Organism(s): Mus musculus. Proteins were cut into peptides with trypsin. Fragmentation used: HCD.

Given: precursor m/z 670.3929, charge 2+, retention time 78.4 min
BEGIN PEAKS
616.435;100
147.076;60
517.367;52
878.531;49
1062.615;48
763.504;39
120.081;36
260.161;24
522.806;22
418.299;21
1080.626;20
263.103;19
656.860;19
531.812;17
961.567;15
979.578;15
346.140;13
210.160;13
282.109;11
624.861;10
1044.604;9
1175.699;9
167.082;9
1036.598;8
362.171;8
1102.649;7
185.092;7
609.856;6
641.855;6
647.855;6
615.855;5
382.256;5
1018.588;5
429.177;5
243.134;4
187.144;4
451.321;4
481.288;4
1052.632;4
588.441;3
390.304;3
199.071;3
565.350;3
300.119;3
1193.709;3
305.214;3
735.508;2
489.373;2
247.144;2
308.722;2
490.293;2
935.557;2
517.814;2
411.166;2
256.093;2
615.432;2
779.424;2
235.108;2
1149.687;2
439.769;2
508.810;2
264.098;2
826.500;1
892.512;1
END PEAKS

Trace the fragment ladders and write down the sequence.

Neutral mass 1338.771 Da (precursor m/z 670.3929, 2+).

b ions: N-terminus first, starting mass one proton (1.007):
b1 418.299: +417.292 = L/I with the terminal +304.21
b2 517.367: +99.068 = V
b3 616.435: +99.068 = V
b4 763.504: +147.069 = F
b5 878.531: +115.027 = D
b6 979.578: +101.047 = T
b7 1080.626: +101.048 = T
b8 1193.709: +113.083 = L/I
From the final b ion to the whole peptide (MH+ minus water): 128.06 = Q

The spectrum is assigned to (tmtpro)-LVVFDTTLQ, calculated mass 1338.772 Da. The mass differences alone cannot distinguish L from I.

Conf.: high
Ion assignments: 120.081 -> immonium F, 147.076 -> y1, 235.108 -> FD-28 internal, 243.134 -> y2-17, 247.144 -> VF internal, 260.161 -> y2, 263.103 -> FD internal, 305.214 -> intact tag, 362.171 -> VFD internal, 390.304 -> a1, 418.299 -> b1, 489.373 -> a2, 517.367 -> b2, 588.441 -> a3, 616.435 -> b3, 735.508 -> a4, 763.504 -> b4, 878.531 -> b5, 961.567 -> b6-18, 979.578 -> b6, 1052.632 -> a7, 1062.615 -> b7-18, 1080.626 -> b7, 1175.699 -> b8-18, 1193.709 -> b8